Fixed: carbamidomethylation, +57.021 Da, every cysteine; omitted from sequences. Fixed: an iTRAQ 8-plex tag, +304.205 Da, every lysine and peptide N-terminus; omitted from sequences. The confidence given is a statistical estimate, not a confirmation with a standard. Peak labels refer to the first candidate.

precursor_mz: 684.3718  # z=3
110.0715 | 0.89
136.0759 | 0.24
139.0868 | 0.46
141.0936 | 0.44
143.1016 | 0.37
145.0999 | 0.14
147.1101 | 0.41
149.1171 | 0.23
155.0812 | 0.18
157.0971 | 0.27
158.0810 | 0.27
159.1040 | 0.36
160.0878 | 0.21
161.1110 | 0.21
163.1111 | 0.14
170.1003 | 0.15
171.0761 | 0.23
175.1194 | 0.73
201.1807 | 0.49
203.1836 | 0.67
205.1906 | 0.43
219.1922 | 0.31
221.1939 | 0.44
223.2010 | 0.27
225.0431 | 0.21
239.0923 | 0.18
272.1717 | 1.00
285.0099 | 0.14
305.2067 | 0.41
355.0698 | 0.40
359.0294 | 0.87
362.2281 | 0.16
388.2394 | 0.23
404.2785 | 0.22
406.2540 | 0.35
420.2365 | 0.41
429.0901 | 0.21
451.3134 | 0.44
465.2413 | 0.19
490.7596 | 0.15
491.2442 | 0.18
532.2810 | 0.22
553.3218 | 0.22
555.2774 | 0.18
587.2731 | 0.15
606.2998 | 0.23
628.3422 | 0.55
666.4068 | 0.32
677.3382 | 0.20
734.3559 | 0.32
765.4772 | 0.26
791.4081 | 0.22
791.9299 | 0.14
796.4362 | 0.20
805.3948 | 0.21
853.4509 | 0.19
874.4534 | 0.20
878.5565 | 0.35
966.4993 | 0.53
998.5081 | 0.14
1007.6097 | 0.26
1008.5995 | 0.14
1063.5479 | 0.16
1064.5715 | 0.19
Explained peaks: 175.1194 = y1, 553.3218 = y4, 666.4068 = y5, 765.4772 = y6, 878.5565 = y7, 1007.6097 = y8, 406.2540 = b1, 587.2731 = b8^2+, 628.3422 = y10-H2O^2+, 110.0715 = immonium H
Best hit: TPGAM(ox)EHELVLHQLR - near certain, 98%
PTMs: oxidation on M5 | Calculated mass: 2050.0936 Da | Error: -0.0 ppm | Explained intensity: 20% | Bonds covered: 7 of 14 | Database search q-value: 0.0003 | Measured neutral mass: 2050.094 Da | Residues the ladder does not order: P2-H7, H12-L14

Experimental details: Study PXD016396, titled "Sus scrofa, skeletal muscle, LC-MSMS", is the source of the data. Biological source: Sus scrofa domesticus. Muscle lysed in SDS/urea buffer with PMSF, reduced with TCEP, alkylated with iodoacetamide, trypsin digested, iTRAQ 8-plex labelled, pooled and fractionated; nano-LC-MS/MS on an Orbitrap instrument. Proteins were subjected to digestion with trypsin. Fragmentation was carried out by HCD, with Orbitrap Fusion as the instrument.